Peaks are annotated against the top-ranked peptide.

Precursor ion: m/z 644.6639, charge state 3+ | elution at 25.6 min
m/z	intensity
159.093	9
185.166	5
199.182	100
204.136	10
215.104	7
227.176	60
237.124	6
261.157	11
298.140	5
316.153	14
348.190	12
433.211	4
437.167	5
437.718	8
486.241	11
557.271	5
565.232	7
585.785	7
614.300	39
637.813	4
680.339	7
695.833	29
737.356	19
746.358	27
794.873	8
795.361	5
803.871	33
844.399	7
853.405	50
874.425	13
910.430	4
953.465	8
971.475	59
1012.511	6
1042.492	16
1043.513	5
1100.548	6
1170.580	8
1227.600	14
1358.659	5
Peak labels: -
Rank 1: not identified
Observed mass: 1930.970 Da

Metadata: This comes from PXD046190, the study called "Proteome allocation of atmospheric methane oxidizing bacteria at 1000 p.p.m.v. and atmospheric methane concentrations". The study covers Methylocystis rosea SV97 and Methylocapsa palsarum. Recorded for this sample: strain: MG08; material: cells from filter culture. Enzymatic digestion was performed using trypsin. Fragment spectra were generated by HCD and measured on Orbitrap Exploris 480.